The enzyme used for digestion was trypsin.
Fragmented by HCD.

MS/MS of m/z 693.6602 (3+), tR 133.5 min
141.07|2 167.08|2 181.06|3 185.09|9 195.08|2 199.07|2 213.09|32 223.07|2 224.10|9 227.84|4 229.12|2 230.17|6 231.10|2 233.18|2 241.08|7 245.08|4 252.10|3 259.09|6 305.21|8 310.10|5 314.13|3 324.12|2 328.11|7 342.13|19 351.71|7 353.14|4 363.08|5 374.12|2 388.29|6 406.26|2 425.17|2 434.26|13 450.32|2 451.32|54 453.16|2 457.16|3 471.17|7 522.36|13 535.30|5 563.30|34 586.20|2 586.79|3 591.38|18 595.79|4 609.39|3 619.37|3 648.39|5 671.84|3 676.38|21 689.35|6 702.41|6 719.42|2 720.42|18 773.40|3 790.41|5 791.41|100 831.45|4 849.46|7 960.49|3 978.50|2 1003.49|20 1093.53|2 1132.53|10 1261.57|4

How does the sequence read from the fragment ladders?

The uncharged mass of the precursor at m/z 693.6602 (3+) is 2077.959 Da.

y series, C-terminal end first, starting from the mass of water plus a proton (19.018):
y1 451.32: +432.30 = K(+304.21)
y2 522.36: +71.04 = A
y3 689.35: +166.99 = S(+79.97)
Remaining mass between the last y ion and MH+: 1389.62 = a gap that this step does not resolve

b series, N-terminal end first, starting from the mass of a proton (1.007):
b1 434.26: +433.25 = E with the terminal +304.21
b2 563.30: +129.04 = E
b3 676.38: +113.08 = L/I
b4 791.41: +115.03 = D
b6 1003.49: +212.08 = a gap that could be D + P
b7 1132.53: +129.04 = E
b8 1261.57: +129.04 = E

From b 1261.57, y 689.35 and the neutral mass: 129.05 = E

Result: (tmtpro)-EELD{212.08}EEES(ph)AK(tmtpro), incomplete where a mass is shown. Any L could be I.

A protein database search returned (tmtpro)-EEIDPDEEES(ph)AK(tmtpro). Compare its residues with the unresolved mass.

212.08 = PD (calculated 212.080)
Calculated mass 2077.959 Da; observed 2077.959 Da.

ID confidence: secure
Peaks accounted for: y1 at 451.32 | y2 at 522.36 | y3 at 689.35 | b1 at 434.26 | b2 at 563.30 | b3 at 676.38 | b4 at 791.41 | b6 at 1003.49 | b7 at 1132.53 | b8 at 1261.57 | y3-H3PO4 at 591.38 | y4-H3PO4 at 720.42 | y5-H3PO4 at 849.46 | y6-H3PO4 at 978.50 | y7-H3PO4 at 1093.53 | y8-H3PO4^2 at 595.79 | b4-H2O at 773.40 | a1 at 406.26 | a2 at 535.30 | a3 at 648.39 | int. DP-CO at 185.09 | int. DP at 213.09 | int. ID at 229.12 | int. EE-CO at 231.10 | int. EE-H2O at 241.08 | int. DE at 245.08 | int. EE at 259.09 | int. PDE-H2O at 324.12 | int. DPD at 328.11 | int. PDE at 342.13 | int. DEE at 374.12 | int. DPDE at 457.16 | int. PDEE at 471.17 | intact tag at 305.21